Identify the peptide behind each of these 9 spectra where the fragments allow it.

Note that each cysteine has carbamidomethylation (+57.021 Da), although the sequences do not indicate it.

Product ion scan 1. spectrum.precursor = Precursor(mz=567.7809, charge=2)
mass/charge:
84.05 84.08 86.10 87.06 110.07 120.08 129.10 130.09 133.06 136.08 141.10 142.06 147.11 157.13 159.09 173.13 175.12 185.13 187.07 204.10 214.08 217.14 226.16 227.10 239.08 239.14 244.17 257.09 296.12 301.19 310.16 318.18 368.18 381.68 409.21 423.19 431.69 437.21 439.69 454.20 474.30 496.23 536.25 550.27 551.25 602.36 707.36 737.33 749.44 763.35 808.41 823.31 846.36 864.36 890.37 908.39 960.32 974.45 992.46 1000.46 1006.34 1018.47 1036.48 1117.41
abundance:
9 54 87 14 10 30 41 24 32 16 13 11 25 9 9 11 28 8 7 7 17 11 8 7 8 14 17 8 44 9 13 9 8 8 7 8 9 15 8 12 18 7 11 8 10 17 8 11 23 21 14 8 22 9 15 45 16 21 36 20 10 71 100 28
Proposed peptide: [Formyl]-NNEFQSLVR
Probability: 0.70
Ions assigned:
84.05 imm. E-H2O
86.10 imm. L/I
87.06 imm. N
120.08 imm. F
175.12 y1
239.08 b2-H2O
257.09 b2
474.30 y4
602.36 y5
749.44 y6

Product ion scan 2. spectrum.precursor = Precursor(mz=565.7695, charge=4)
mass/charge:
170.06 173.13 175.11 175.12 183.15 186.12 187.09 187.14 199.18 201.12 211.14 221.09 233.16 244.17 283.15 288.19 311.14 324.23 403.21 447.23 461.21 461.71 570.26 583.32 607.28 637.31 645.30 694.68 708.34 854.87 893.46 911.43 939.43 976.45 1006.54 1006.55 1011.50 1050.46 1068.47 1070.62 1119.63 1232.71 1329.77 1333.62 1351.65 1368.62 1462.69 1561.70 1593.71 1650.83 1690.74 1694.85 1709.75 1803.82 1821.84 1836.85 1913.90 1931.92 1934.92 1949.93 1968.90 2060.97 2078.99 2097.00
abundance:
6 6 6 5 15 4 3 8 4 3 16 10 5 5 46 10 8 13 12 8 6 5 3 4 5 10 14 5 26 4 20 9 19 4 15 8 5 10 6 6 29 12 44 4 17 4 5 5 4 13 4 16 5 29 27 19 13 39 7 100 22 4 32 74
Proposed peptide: YFLSRPEIGEEFHVELEK with a calcium ion in place of two protons (+37.947 Da); the site is not settled
Probability: 0.40
Ions assigned:
173.13 internal LS-CO
201.12 internal LS
283.15 a2
311.14 b2
447.23 b7++
461.21 y7-H2O++
461.71 y7-NH3++
893.46 b7
939.43 y7
1006.54 b8
1050.46 y8-H2O
1068.47 y8
1593.71 y13
1836.85 y15
1931.92 y16-H2O
1949.93 y16
2078.99 y17-H2O
2097.00 y17

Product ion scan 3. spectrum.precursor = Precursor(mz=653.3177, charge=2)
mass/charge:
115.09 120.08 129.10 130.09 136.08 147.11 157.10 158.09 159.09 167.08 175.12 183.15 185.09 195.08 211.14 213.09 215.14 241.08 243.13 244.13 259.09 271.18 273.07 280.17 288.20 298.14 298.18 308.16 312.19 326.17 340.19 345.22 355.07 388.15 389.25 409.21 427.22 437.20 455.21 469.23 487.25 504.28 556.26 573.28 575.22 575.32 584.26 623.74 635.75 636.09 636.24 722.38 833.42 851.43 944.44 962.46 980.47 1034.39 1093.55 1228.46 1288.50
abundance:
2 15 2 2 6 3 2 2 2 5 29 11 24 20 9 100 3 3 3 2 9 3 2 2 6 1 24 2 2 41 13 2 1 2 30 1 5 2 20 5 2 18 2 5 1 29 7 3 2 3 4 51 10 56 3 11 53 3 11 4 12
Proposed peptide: [Formyl]-SPLEEFADTLR
Probability: 0.90
Formula: C57H88N14O21 | Bond coverage: 9 of 10 | Species: Sordaria macrospora
Ions assigned:
120.08 imm. F
158.09 y1-NH3
175.12 y1
183.15 internal PL-CO
185.09 a2
195.08 b2-H2O
211.14 internal PL
213.09 b2
215.14 internal TL
241.08 internal EE-H2O
243.13 internal LE
259.09 internal EE
271.18 y2-NH3
288.20 y2
298.18 a3
308.16 b3-H2O
326.17 b3
340.19 internal PLE
389.25 y3
427.22 a4
437.20 b4-H2O
455.21 b4
469.23 internal PLEE
487.25 y4-NH3
504.28 y4
556.26 a5
575.32 y5
584.26 b5
722.38 y6
833.42 y7-H2O
851.43 y7
962.46 y8-H2O
980.47 y8
1093.55 y9

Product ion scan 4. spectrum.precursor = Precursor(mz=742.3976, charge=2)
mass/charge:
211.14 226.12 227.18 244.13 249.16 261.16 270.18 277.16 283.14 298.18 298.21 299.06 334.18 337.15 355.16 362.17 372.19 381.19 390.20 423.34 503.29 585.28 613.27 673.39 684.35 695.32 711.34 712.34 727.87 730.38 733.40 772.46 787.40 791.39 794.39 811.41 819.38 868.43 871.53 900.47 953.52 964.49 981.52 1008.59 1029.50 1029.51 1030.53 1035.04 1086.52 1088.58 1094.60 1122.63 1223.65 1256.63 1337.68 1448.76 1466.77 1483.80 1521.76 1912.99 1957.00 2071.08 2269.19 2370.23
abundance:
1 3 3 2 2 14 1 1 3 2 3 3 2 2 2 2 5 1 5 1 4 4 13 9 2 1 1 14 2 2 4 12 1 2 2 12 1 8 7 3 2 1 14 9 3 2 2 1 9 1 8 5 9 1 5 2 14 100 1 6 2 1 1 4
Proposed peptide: [Formyl]-YGLNHVVGLIENK
Probability: 0.80
Ions assigned:
227.18 internal LI
244.13 y2-NH3
261.16 y2
270.18 internal VGL
334.18 a3
362.17 b3
372.19 y3-H2O
390.20 y3
503.29 y4
585.28 a5
613.27 b5
673.39 y6
684.35 a6
695.32 b6-NH3
712.34 b6
733.40 parent-H2O++
772.46 y7
794.39 b7-NH3
811.41 b7
868.43 b8
871.53 y8
953.52 a9
964.49 b9-NH3
981.52 b9
1008.59 y9
1094.60 b10
1122.63 y10
1223.65 b11
1337.68 b12
1483.80 parent

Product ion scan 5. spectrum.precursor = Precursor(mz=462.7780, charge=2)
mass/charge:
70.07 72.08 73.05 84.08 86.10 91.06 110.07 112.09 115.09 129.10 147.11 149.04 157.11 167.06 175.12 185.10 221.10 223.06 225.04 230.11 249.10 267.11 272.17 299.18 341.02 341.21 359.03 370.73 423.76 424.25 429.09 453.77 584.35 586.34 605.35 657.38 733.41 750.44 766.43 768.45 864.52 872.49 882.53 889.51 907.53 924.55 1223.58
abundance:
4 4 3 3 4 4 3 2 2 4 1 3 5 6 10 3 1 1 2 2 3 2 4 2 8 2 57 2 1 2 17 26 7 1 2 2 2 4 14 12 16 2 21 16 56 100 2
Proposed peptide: not identified

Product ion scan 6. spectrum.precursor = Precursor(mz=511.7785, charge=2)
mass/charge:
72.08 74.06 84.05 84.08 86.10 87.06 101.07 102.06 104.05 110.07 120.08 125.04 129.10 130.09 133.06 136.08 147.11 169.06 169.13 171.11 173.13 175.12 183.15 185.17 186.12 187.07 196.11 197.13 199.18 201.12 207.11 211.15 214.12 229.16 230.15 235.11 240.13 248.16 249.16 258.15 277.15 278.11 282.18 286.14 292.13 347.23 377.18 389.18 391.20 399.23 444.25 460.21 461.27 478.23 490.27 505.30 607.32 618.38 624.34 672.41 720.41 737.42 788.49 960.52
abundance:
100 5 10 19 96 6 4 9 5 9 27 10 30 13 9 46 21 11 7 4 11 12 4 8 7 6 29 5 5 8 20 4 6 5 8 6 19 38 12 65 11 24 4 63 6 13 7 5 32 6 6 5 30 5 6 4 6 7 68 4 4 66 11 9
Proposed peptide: [Formyl]-TGVIYNVTK
Probability: 0.85
Formula: C46H75N11O15 | Bond coverage: 7 of 8 | Species: Sordaria macrospora
Ions assigned:
72.08 imm. V
74.06 imm. T
84.08 imm. K-NH3
86.10 imm. L/I
87.06 imm. N
102.06 a1
129.10 y1-H2O
130.09 y1-NH3
136.08 imm. Y
147.11 y1
169.06 b2-H2O
173.13 internal VT-CO
186.12 internal NV-CO
187.07 b2
201.12 internal VT
214.12 internal NV
230.15 y2-H2O
248.16 y2
249.16 internal IY-CO
258.15 a3
277.15 internal IY
278.11 internal YN
286.14 b3
347.23 y3
377.18 internal YNV
391.20 internal IYN
399.23 b4
444.25 y4-NH3
461.27 y4
478.23 internal YNVT
490.27 internal VIYN
624.34 y5
737.42 y6

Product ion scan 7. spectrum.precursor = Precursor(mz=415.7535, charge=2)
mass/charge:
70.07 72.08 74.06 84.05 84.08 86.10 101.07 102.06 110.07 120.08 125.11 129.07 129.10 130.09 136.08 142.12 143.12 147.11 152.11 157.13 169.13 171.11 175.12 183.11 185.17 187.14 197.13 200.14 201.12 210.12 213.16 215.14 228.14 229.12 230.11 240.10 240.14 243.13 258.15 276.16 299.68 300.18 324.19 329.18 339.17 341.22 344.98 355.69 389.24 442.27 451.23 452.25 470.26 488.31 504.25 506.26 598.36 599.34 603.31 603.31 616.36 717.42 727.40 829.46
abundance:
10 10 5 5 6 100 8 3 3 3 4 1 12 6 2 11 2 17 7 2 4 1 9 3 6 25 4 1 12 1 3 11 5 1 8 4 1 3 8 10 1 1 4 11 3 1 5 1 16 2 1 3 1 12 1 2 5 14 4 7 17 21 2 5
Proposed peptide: LTQVLEK
Probability: 0.99
Formula: C37H67N9O12 | Bond coverage: 6 of 6 | Species: Sordaria macrospora | Cleavage: one end was not made by the enzyme
Ions assigned:
72.08 imm. V
74.06 imm. T
84.05 imm. E-H2O
84.08 imm. K-NH3
86.10 imm. L/I
101.07 imm. Q
102.06 imm. E
129.10 y1-H2O
130.09 y1-NH3
147.11 y1
185.17 internal VL-CO
187.14 a2
197.13 b2-H2O
200.14 internal QV-CO
213.16 internal VL
215.14 b2
228.14 internal QV
230.11 internal TQ
243.13 internal LE
258.15 y2-H2O
276.16 y2
299.68 y5-H2O++
329.18 internal TQV
341.22 internal QVL
389.24 y3
442.27 b4
470.26 internal QVLE
488.31 y4
598.36 y5-H2O
599.34 y5-NH3
616.36 y5
717.42 y6

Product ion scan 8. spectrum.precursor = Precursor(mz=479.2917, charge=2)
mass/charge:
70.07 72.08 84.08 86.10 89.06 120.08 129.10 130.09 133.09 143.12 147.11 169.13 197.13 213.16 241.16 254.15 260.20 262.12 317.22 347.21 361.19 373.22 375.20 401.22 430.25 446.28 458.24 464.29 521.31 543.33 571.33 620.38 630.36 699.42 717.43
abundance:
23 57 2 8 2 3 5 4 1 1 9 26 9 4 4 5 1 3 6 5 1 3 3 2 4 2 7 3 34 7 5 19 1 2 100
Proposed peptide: [Formyl]-LVPVGFGIK
Probability: 0.85
Formula: C47H76N10O11 | Bond coverage: 7 of 8 | Species: Sordaria macrospora
Ions assigned:
70.07 imm. P
72.08 imm. V
84.08 imm. K-NH3
86.10 imm. L/I
120.08 imm. F
129.10 y1-H2O
130.09 y1-NH3
147.11 y1
169.13 internal VP-CO
197.13 internal VP
213.16 a2
241.16 b2
254.15 internal PVG
260.20 y2
262.12 internal GFG
317.22 y3
361.19 internal VGFG
375.20 internal GFGI
401.22 internal PVGF
446.28 y4-H2O
458.24 internal PVGFG
464.29 y4
521.31 y5
571.33 internal PVGFGI
620.38 y6
717.43 y7

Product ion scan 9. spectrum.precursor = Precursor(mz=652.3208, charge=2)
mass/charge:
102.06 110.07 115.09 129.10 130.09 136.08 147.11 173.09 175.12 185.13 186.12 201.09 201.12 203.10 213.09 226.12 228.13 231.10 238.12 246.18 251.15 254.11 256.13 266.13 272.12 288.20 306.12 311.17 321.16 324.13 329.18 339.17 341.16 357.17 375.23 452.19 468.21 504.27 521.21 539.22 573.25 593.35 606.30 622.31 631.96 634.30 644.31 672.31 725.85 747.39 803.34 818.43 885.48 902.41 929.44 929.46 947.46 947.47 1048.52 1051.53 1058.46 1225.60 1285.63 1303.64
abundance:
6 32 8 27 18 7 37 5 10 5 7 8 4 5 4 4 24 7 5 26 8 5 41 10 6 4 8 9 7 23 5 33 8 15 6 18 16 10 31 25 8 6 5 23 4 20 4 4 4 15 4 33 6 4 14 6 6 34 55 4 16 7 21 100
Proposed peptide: [Formyl]-NLTEADKEEVK
Probability: 0.85
Formula: C54H90N14O23 | Bond coverage: 8 of 10 | Species: Sordaria macrospora
Ions assigned:
102.06 imm. E
129.10 y1-H2O
130.09 y1-NH3
147.11 y1
173.09 internal EA-CO
201.09 internal EA
203.10 internal TE-CO
213.09 internal TE-H2O
228.13 a2
231.10 internal TE
238.12 b2-H2O
246.18 y2
256.13 b2
329.18 a3
339.17 b3-H2O
357.17 b3
375.23 y3
468.21 b4-H2O
504.27 y4
747.39 y6
818.43 y7
929.46 y8-H2O
947.47 y8
1048.52 y9
1058.46 b9
1303.64 parent

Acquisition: Material from Sordaria macrospora was analysed. The study establishes TurboID-based proximity labeling (BioID) in the filamentous fungus Sordaria macrospora, using the STRIPAK complex interactor SCI1 as bait. Four biological replicates of a deletion strain complemented with SCI1-TurboID and four of a control strain expressing free TurboID were biotin-boosted, and biotinylated proteins were affinity-enriched and quantified label-free. Sample conditions: material: mycelium; medium: Sordaria Westergaard's medium with 50 nM biotin and 40 mg/L arginine; time: 4 days growth; treatment: biotin boost 10 µM, 30 min; extract: biotin affinity purification (Strep-Tactin). The proteins underwent trypsin digestion. Acquisition instrument: Q Exactive HF. Processing: isotope clusters collapsed and converted to charge 1; other peaks left as measured.